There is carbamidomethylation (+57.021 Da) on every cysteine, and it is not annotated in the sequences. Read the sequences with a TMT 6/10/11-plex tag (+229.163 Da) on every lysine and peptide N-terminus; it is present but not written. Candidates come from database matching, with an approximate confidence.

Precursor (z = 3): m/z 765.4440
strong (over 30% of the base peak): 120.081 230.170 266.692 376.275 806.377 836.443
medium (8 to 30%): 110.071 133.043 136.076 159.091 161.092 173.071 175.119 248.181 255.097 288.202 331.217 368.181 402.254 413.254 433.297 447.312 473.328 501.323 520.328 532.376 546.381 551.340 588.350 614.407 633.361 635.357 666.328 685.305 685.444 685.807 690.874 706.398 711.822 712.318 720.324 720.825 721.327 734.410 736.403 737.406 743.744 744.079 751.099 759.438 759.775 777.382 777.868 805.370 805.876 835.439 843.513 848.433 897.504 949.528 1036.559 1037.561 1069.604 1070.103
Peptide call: TAVLATGFELTSINDKR
P(correct): 0.99
Alternatives: none close
Modified residues: only the fixed ones
Formula: C96[13C]8H174N24[15N]2O31
Intensity explained: 35%
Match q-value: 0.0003
Organism: Oceanidesulfovibrio marinus
Peak assignments:
ion	m/z
imm F	120.08
y2²⁺	266.69
intact tag	230.17
y1	175.12
precursor-H2O³⁺+i	759.78
b3	501.32
precursor-H2O³⁺	759.44
y8²⁺	588.35
b2	402.25
b4	614.41
y2	532.38
b7	843.51
a3	473.33
b5	685.44
y14²⁺	897.50
b1	331.22

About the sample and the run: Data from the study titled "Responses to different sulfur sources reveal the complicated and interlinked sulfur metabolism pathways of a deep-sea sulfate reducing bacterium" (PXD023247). The sample originates from Oceanidesulfovibrio marinus. Digestion protease: trypsin. The spectra come from Q Exactive Plus, and fragmentation was by HCD.